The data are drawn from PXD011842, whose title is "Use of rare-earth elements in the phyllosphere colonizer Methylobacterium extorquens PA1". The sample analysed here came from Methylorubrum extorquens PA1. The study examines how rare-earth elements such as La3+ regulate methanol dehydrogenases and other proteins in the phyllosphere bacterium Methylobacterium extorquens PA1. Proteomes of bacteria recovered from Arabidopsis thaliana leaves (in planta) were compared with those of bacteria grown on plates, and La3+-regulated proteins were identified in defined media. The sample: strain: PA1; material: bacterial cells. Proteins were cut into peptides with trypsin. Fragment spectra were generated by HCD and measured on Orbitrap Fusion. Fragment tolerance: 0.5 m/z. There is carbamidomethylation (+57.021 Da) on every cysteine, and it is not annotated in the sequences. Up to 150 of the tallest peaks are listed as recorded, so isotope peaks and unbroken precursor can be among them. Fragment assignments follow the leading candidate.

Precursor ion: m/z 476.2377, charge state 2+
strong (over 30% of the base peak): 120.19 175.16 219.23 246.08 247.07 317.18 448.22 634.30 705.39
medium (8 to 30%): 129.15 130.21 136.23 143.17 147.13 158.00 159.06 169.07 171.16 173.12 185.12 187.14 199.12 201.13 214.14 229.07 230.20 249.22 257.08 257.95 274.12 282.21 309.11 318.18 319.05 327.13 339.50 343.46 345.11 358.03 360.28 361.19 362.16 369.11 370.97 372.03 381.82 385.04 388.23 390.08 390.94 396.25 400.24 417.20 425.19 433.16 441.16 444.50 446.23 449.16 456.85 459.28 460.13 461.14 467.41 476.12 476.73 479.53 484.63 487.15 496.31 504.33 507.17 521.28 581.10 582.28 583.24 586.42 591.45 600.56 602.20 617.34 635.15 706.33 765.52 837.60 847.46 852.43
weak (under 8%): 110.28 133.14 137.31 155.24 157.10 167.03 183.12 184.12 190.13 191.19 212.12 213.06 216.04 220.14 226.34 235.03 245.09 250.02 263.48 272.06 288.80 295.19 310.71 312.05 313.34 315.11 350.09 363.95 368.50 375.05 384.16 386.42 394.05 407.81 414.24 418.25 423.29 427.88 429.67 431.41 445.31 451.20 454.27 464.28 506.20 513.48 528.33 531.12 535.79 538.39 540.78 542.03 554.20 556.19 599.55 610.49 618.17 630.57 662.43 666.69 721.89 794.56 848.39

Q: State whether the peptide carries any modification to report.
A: Nope.

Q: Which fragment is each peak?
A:
175.16 → y1
361.19 → y3
448.22 → y4
634.30 → y5
705.39 → y6
852.43 → y7
247.07 → b2
318.18 → b3
504.33 → b4
662.43 → b6
157.10 → y1-H2O
229.07 → b2-H2O
219.23 → a2
467.41 → precursor-H2O++
120.19 → immonium F
159.06 → immonium W
449.16 → y4 isotope
635.15 → y5 isotope
706.33 → y6 isotope

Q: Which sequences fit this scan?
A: VFAWSADR
Assignment confidence: confident, 99%

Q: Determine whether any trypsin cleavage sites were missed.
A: No, none.

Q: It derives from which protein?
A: Putative alpha/beta hydrolase, putative magnesium chelatase accessory protein (TK0001_2751, A0A2N9APW4), residues 174 to 181 (other genes whose proteins hold it: 1).